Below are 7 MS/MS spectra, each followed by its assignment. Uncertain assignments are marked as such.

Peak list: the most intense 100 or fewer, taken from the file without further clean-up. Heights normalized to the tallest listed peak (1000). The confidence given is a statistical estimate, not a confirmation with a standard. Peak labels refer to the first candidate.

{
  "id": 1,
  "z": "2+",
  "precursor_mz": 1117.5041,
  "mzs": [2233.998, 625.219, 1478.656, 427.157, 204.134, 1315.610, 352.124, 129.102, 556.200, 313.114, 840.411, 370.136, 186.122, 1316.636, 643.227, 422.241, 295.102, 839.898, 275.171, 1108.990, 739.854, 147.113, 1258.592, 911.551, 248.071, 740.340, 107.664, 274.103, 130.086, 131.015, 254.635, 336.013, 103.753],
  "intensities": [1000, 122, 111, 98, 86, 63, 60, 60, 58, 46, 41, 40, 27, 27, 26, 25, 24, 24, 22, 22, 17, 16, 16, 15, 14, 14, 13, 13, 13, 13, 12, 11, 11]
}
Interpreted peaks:
147.11	y1 +K
204.13	y2 +G
275.17	y3 +A
422.24	y4 +F
1258.59	y11
1315.61	y12 +G
739.85	y13++ +Y
839.90	y15++ +SI
313.11	b4
370.14	b5 +G
427.16	b6 +G
556.20	b7 +E
643.23	b8 +S
129.10	y1-H2O
130.09	y1-NH3
186.12	y2-H2O
295.10	b4-H2O
352.12	b5-H2O
625.22	b8-H2O
1108.99	p-NH3++
2234.00	p
274.10	GES internal
Likeliest peptide: GN[Ammonia-loss]GTGGESIYGTTFRDESFAGK
How sure: 70%
Next best: n/a

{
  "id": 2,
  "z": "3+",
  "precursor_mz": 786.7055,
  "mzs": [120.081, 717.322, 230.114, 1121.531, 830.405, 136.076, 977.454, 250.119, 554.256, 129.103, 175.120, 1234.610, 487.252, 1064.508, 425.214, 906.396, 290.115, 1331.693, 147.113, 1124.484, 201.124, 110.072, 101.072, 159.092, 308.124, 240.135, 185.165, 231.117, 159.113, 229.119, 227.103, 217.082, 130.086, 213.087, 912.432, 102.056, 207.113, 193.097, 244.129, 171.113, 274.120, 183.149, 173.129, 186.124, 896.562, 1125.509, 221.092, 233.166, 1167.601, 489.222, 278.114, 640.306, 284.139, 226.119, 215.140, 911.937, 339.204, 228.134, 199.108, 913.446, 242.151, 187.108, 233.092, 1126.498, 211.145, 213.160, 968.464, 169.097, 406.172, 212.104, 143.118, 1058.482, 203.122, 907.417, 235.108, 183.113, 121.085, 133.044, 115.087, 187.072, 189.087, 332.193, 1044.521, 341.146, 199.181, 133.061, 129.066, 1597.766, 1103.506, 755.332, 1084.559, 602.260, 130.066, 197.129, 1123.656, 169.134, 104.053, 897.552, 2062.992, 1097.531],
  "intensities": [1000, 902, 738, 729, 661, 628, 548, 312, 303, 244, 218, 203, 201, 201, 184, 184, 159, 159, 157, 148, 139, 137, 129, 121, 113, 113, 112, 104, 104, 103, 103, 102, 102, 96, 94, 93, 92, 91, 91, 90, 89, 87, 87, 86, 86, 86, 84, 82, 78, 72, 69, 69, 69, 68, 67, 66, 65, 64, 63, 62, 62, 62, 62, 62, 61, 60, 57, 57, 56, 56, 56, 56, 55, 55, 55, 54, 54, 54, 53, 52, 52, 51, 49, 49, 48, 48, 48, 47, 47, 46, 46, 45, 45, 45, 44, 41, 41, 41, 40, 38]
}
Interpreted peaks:
175.12	y1 +R
425.21	y3 +YS
554.26	y4 +E
717.32	y5 +Y
830.41	y6 +L
1064.51	y8 +SF
1121.53	y9 +G
1234.61	y10 +L
278.11	b2 +NY
406.17	b3 +Q
906.40	b7
489.22	b8++ +A
1103.51	y9-H2O
968.46	y16-NH3++
2062.99	y17-H2O
250.12	a2
143.12	LG-CO internal
171.11	LG internal
187.07	DA internal
207.11	SF-CO internal
235.11	SF internal
101.07	imm. Q
102.06	imm. E
120.08	imm. F
136.08	imm. Y
121.09	imm. F isotope
Likeliest peptide: NYQEAK[Carbamidomethyl]DAFLGSFLYEYSR
How sure: 65%
Next best: NYQE[Carbamidomethyl]AKDAFLGSFLYEYSR [5%]

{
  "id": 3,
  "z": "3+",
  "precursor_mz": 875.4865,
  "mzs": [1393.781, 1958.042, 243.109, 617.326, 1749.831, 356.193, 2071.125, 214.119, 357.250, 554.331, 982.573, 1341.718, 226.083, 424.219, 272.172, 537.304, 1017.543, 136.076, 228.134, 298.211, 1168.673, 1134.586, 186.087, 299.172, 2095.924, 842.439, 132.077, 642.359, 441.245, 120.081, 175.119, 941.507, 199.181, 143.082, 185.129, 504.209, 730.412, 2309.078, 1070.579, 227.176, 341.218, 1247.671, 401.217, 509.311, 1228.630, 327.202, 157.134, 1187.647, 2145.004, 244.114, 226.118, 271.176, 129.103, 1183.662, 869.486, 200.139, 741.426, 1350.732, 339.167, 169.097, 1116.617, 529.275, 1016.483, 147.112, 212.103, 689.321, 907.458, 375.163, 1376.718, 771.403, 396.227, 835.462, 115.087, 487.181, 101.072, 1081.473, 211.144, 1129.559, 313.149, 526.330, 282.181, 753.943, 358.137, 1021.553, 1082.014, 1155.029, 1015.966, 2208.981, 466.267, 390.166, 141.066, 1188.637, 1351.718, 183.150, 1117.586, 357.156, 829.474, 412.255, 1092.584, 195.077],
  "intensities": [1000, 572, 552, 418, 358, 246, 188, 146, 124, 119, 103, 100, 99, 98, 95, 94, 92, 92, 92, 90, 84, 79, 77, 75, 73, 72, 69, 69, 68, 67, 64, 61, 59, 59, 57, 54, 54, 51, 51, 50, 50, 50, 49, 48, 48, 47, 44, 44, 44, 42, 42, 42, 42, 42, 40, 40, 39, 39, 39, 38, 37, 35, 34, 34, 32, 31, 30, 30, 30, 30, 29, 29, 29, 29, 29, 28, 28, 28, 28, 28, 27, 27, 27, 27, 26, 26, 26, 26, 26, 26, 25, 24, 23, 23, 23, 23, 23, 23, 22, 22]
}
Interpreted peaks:
147.11	y1 +K
617.33	y6
730.41	y7 +I
829.47	y8 +V
1017.54	y10 +GM
1116.62	y11 +V
1187.65	y12 +A
1958.04	y20
2071.13	y21 +I
143.08	b2 +AA
214.12	b3 +A
327.20	b4 +L
441.25	b5 +N
554.33	b6 +I
129.10	y1-H2O
424.22	b5-NH3
537.30	b6-NH3
115.09	a2
869.49	p-H2O+++
228.13	AVG internal
299.17	ALN internal
341.22	LNI internal
412.26	ALNI internal
101.07	imm. Q
Likeliest peptide: AAALNIIPSTTGAAK[Carbamidomethyl]AVGMVIPSTQGK
How sure: 65%
Next best: n/a

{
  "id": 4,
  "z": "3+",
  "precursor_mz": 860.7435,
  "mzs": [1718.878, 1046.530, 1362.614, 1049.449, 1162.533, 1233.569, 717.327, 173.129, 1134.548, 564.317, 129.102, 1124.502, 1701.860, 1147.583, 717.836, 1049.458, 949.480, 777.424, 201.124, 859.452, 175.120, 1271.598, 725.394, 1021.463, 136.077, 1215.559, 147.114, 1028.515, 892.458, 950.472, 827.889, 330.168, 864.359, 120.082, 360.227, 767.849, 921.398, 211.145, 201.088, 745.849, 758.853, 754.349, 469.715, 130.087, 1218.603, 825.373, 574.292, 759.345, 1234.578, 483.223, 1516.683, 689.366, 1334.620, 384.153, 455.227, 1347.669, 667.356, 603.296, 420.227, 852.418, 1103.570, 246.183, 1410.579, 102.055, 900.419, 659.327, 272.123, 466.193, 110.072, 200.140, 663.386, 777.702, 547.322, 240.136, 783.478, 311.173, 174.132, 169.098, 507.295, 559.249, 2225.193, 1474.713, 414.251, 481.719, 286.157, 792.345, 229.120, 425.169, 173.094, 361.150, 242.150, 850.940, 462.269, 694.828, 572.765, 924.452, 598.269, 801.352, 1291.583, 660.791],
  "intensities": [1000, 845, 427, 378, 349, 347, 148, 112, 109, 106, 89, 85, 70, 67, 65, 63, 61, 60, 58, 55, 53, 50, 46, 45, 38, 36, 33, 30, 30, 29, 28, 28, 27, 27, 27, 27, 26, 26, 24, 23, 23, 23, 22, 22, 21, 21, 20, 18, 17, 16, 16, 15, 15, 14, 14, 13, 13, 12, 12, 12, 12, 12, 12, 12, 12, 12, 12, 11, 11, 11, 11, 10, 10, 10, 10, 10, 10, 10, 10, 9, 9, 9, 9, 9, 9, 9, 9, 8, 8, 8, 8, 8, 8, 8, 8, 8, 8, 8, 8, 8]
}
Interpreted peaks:
147.11	y1 +K
246.18	y2 +V
360.23	y3 +N
507.30	y4 +F
564.32	y5 +G
663.39	y6 +V
777.42	y7 +N
892.46	y8 +D
949.48	y9 +G
1046.53	y10 +P
1147.58	y11 +T
574.29	y11++
1218.60	y12 +A
1347.67	y13 +E
201.12	b2 +SI
330.17	b3 +E
792.35	b6 +MH[Carbamidomethyl]H
921.40	b7 +E
1049.45	b8 +Q
1162.53	b9 +L
1233.57	b10 +A
1362.61	b11 +E
717.33	b12++ +A
767.85	b13++ +T
129.10	y1-H2O
130.09	y1-NH3
1028.52	y10-H2O
572.77	b9-H2O++
1215.56	b10-H2O
1516.68	b13-H2O
758.85	b13-H2O++
173.13	a2
1021.46	a8
1134.55	a9
1334.62	a11
173.09	AT internal
201.09	AE internal
242.15	QL internal
272.12	AEA internal
384.15	PGDN internal
483.22	PGDNV internal
102.06	imm. E
110.07	imm. H
120.08	imm. F
174.13	a2 isotope
1234.58	b10 isotope
Likeliest peptide: SIEMH[Carbamidomethyl]HEQLAEATPGDNVGFNVK
How sure: 30%
Next best: SIEMHH[Carbamidomethyl]EQLAEATPGDNVGFNVK [30%]; SIEM[Carbamidomethyl]HHEQLAEATPGDNVGFNVK [5%]

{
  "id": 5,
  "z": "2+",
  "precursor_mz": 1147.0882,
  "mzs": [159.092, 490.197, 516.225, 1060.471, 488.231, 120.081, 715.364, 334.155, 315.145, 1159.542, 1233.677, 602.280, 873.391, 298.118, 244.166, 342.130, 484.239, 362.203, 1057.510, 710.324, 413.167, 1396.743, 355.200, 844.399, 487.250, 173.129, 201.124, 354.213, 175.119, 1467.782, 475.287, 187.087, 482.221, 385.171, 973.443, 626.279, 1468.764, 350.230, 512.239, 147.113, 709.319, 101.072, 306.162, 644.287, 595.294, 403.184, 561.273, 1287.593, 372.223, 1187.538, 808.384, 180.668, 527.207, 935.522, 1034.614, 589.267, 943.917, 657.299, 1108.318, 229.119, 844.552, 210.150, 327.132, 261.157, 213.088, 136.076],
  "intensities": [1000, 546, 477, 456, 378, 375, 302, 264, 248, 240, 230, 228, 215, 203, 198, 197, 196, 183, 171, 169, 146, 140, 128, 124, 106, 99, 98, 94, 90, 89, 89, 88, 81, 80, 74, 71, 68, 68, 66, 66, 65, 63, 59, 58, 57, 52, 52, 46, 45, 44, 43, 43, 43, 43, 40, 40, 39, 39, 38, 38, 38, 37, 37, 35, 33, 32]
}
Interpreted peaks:
147.11	y1 +K
261.16	y3 +GG
362.20	y4 +T
475.29	y5 +L
935.52	y9
1233.68	y13
1396.74	y14 +Y
1467.78	y15 +A
201.12	b2 +SI
709.32	b7-H2O
808.38	b8-H2O
173.13	a2
120.08	imm. F
136.08	imm. Y
Likeliest peptide: SINPDEAVAYGAAVQ[Deamidated]AFILTGGK
How sure: 75%
Next best: n/a

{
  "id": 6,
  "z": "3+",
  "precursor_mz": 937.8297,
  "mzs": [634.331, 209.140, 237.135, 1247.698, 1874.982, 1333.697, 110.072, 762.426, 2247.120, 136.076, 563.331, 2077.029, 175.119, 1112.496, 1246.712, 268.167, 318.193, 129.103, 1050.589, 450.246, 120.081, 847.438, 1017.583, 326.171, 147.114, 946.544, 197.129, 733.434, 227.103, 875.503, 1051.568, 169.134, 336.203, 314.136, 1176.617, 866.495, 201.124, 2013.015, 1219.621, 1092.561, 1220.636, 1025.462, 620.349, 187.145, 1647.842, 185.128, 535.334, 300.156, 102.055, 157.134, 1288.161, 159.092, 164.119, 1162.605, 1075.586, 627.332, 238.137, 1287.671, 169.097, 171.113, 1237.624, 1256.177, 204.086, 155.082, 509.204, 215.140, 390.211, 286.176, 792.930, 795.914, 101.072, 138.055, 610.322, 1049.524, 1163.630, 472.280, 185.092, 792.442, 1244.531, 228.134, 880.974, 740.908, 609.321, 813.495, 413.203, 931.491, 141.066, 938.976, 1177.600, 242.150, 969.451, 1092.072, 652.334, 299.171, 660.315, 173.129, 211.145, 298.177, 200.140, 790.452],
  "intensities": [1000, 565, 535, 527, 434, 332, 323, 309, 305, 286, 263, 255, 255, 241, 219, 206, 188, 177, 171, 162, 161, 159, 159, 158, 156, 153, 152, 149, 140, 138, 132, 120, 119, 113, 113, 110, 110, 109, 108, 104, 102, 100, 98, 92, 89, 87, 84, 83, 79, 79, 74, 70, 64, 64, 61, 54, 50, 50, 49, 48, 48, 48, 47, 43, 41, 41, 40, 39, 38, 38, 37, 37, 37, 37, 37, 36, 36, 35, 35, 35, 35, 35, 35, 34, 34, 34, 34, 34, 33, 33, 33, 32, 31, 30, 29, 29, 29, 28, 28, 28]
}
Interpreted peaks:
175.12	y1 +R
390.21	y3 +SQ
634.33	y5 +PF
762.43	y6 +K
875.50	y7 +L
946.54	y8 +A
1075.59	y9 +E
1176.62	y10 +T
1247.70	y11 +A
795.91	y14++ +PVM[Oxidation]
1647.84	y15 +G
880.97	y16++ +L
2077.03	y20
2247.12	y22 +GI
1237.62	y24++ +NI
237.14	b2 +HV
336.20	b3 +V
450.25	b4 +N
563.33	b5 +I
620.35	b6 +G
733.43	b7 +I
790.45	b8 +G
1049.52	b11 +GSD
1162.61	b12 +L
1219.62	b13 +G
610.32	b13++
318.19	b3-H2O
209.14	a2
535.33	a5
931.49	p-NH3+++
155.08	GP internal
157.13	AL-CO internal
169.13	PV-CO internal
171.11	IG internal
185.13	AL internal
197.13	PV internal
200.14	NI-CO internal
228.13	NI internal
268.17	LGP internal
101.07	imm. Q
102.06	imm. E
110.07	imm. H
120.08	imm. F
238.14	b2 isotope
Likeliest peptide: HVVNIGIGGSDLGPVM[Oxidation]ATEALKPFSQR at M+2
How sure: 99%
Next best: n/a
Elemental formula: C123H201N35O38S; Monoisotopic mass: 2808.4592 Da

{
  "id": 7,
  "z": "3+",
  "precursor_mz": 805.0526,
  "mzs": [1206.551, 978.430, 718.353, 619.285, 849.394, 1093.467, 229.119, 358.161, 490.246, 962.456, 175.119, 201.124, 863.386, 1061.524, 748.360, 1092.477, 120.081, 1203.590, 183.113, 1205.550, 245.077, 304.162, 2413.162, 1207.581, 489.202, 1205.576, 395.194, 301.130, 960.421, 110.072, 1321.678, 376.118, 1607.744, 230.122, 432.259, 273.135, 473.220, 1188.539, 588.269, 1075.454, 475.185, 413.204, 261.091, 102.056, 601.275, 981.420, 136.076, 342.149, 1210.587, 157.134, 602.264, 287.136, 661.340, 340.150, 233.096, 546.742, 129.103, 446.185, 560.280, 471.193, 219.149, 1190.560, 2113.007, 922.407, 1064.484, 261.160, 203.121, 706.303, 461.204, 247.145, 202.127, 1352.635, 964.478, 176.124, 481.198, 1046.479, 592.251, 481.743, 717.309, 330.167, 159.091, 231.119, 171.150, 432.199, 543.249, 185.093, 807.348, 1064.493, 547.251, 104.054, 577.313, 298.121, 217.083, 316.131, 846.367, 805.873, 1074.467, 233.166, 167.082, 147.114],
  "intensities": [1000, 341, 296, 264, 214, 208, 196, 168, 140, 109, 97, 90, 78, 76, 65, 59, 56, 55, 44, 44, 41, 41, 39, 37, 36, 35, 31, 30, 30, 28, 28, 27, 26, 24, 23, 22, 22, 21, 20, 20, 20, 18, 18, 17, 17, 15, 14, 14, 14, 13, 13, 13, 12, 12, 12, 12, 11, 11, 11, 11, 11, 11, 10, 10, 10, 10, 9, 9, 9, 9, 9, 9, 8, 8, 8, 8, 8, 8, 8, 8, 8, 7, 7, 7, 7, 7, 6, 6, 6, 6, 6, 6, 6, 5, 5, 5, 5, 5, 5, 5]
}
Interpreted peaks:
175.12	y1 +R
304.16	y2 +E
432.26	y3 +K
748.36	y6 +SND
863.39	y7 +D
432.20	y7++
962.46	y8 +V
1061.52	y9 +V
1321.68	y11 +IF
661.34	y11++
2113.01	y18
301.13	b2 +HY
592.25	b4 +YQ
807.35	b6 +NT
1092.48	b9 +N[Deamidated]GI
546.74	b9++
1205.55	b10 +I
1352.64	b11 +F
287.14	y2-NH3
846.37	y7-NH3
473.22	y8-NH3++
446.19	b3-H2O
481.20	b8-H2O++
1074.47	b9-H2O
1075.45	b9-NH3
1188.54	b10-NH3
273.14	a2
1064.48	a9
102.06	imm. E
110.07	imm. H
120.08	imm. F
136.08	imm. Y
176.12	y1 isotope
Likeliest peptide: HYYQNTN[Deamidated]GIIFVVDSNDKER
How sure: 70%
Next best: HYYQN[Deamidated]TNGIIFVVDSNDKER [15%]; HYYQ[Deamidated]NTNGIIFVVDSNDKER [10%]

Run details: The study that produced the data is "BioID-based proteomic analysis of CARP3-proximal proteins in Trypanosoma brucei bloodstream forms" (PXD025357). In terms of species, the sample is from Trypanosoma brucei. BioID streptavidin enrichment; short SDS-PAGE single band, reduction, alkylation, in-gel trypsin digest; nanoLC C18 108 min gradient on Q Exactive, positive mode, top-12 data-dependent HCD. The digesting enzyme was trypsin. What were the spectra measured on? Q Exactive. The peak lists were processed by MaxQuant, which moves fragments of known charge to their 1+ m/z.